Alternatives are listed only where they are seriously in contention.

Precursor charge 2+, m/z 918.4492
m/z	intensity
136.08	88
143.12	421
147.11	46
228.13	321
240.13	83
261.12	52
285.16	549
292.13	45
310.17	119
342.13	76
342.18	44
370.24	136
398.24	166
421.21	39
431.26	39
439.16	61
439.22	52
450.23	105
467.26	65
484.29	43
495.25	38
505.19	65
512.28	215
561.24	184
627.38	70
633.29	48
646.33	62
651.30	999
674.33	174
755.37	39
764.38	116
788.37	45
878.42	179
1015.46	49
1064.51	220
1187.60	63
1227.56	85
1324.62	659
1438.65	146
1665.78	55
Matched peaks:
- y1 +K, 147.11
- y2 +Y, 310.17
- y3 +E, 439.22
- y5 +PD, 651.30
- y6 +I, 764.38
- y7 +N, 878.42
- y8 +W, 1064.51
- y9 +Y, 1227.56
- y10 +P, 1324.62
- y11 +N, 1438.65
- y14 +GGL, 1665.78
- b2 +(+57.02)-LG, 228.13
- b3 +G, 285.16
- b4 +L, 398.24
- b5 +N, 512.28
- y3-H2O, 421.21
- y5-H2O, 633.29
- b5-NH3, 495.25
- b7-NH3, 755.37
- a1, 143.12
- a4, 370.24
- a5, 484.29
- PY internal, 261.12
- PDE internal, 342.13
- GGLN internal, 342.18
- PDEY internal, 505.19
- NPYW internal, 561.24
- PYWNI internal, 674.33
- imm Y, 136.08
Match: (+57.02)-LGGLNPYWNIPDEYK
Match confidence: 90%
Molecular formula: C86H122N20O25; Calculated monoisotopic mass: 1834.8890 Da; Intensity explained: 89%; Protein: Protein involved in gliding motility SprC (SAMN05444388_108160, A0A1M5RIS8); Location: 410-424; Taxon: Flavobacterium johnsoniae; Precursor neutral mass: 1834.884 Da; Stretches of unproven order: P11-D12

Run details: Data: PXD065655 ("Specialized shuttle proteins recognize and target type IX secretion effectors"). Taxonomy: Flavobacterium johnsoniae. Recorded for this sample: strain: CJ1827 (streptomycin-resistant derivative of ATCC 17061); material: cell lysate; medium: Casitone Yeast Extract (CYE); extract: anti-GFP co-immunoprecipitation after DSSO cross-linking. Proteins were cut into peptides with trypsin. Recorded on Q Exactive Plus. The peak lists were processed by MaxQuant, which moves fragments of known charge to their 1+ m/z.